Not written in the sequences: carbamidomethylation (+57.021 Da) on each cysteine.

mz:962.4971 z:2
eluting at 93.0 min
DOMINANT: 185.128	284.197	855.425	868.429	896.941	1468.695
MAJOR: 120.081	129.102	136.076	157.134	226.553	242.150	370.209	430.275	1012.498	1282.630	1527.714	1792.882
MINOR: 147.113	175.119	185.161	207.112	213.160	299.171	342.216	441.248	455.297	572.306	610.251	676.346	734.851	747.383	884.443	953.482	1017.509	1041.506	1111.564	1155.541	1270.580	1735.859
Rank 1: AIVLGSLDNWPGEYYVK
Match confidence: 0.99
Mods: none
Elemental formula: C91H134N20O26
Calculated monoisotopic mass: 1922.9778 Da
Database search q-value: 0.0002
Protein: Glycoside hydrolase, end-alpha-1,4-polygalactosaminidase (Ferpe_0233, H9UA39)
Measured neutral mass: 1922.980 Da
Stretches of unproven order: A1-I2, G5-L7, P11-E13, Y14-V16
Fragment assignments: y1 (147.113) | y4 (572.306) | y7 (855.425) | y8 (1041.506) | y9 (1155.541) | y10 (1270.580) | y13 (1527.714) | b2 (185.128) | b3 (284.197) | y1-H2O (129.102) | a2 (157.134) | parent-H2O++ (953.482) | PGEYY internal (610.251) | immonium Y (136.076)

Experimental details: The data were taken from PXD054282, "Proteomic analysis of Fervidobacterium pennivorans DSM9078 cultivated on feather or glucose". Biological source: Fervidobacterium pennivorans DSM 9078. Sample details: strain: DSM 9078; genome: CP003260. Proteins were proteolysed with trypsin. Spectra from Orbitrap Exploris 480.